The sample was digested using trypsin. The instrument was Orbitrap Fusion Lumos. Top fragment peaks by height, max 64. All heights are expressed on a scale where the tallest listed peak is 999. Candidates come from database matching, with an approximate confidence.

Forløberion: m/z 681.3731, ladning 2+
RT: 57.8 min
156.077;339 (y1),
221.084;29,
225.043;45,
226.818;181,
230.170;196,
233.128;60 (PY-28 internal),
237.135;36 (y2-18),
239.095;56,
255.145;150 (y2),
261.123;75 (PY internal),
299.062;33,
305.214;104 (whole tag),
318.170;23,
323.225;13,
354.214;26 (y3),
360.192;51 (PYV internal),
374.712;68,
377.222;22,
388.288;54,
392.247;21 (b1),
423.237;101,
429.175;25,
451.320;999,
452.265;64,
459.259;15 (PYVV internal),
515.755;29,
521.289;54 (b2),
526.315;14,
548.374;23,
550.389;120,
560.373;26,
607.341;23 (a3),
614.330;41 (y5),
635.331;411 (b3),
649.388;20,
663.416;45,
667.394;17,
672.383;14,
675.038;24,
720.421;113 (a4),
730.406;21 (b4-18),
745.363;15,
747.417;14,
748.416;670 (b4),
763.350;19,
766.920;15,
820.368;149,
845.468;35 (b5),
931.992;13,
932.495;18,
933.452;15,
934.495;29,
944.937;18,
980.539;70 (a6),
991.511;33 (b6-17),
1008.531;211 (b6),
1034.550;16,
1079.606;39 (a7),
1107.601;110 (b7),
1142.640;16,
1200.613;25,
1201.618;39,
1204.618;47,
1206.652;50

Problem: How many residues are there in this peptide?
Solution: Length: 9 residues.

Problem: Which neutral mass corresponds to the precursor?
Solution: 1360.732 Da, which is the difference m/z − 1.00728 multiplied by 2.

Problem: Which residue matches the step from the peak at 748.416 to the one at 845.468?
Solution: The match is proline (P): gap 97.052, residue mass 97.053.

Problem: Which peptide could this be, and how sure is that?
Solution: (tmtpro)-SENLPYVVH (prob. 0.99)

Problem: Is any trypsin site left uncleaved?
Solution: Count: 0.

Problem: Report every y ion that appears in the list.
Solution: y1, y2, y3 and y5.

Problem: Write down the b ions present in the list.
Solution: b1, b2, b3, b4, b5, b6 and b7.